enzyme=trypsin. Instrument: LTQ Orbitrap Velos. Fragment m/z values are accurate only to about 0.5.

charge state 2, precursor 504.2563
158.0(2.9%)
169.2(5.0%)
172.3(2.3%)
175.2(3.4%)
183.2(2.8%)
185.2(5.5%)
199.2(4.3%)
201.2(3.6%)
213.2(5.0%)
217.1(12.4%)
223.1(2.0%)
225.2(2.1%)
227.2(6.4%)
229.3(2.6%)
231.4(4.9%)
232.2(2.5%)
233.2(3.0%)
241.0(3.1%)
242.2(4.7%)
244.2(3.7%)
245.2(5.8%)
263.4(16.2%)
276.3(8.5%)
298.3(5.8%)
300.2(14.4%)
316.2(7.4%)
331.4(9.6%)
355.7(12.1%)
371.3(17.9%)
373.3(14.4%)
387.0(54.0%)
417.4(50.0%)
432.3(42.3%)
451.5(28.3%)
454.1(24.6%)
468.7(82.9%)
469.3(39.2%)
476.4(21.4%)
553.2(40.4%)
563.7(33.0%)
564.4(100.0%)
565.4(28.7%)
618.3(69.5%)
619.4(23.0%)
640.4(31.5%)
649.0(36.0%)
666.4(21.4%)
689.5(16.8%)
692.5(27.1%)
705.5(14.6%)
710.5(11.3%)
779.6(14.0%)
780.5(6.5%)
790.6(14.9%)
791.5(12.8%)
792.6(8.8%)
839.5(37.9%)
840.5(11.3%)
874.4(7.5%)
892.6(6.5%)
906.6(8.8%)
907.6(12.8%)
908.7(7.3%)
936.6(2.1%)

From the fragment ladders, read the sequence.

The precursor ion (m/z 504.2563, charge 2+) has a neutral mass of 1006.498 Da.

y ions, from the C-terminus, starting at water plus a proton (19.018):
y1 175.2: +156.2 = R
y(n) 417.4: +242.2 = maybe E + L/I, or K/Q + N; order not shown
y(n) 564.4: +147.0 = F
y(n) 692.5: +128.1 = K/Q
y(n) 839.5: +147.0 = F
y(n) 936.6: +97.1 = P
Last y -> MH+ (whole peptide): 70.9 = A

b ladder, read from the N-terminal end, beginning with a proton (1.007):
b2 169.2: +168.2 = maybe A + P; order not shown
b3 316.2: +147.0 = F
b(n) 705.5: +389.3 = residues left unassigned
(MH+ - H2O) less the final b ion: 284.0 = maybe F + H, or H + M(+15.99), or K/Q + R; order not shown

Between the cleavages of b 705.5 and y 417.4, by the precursor mass: 114.4 = perhaps N, or G + G
Between the cleavages of b 705.5 and y 175.2, by the precursor mass: 127.8 = K/Q

Result: APF(K/Q)F<114.4>(K/Q)R, incomplete where a mass is shown.

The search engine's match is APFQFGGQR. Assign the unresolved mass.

114.4 Da is GG, whose residues add up to 114.043.
Calculated mass 1006.498 Da; observed 1006.498 Da.

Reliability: near certain, 99%
Annotation: b2 (169.2), y1 (175.2), b3-H2O (298.3), b3 (316.2), y4 (417.4), y8++ (468.7), y5 (564.4), y5 13C (565.4), y6 (692.5), b7 (705.5), y7 (839.5), y7 13C (840.5), y8 (936.6)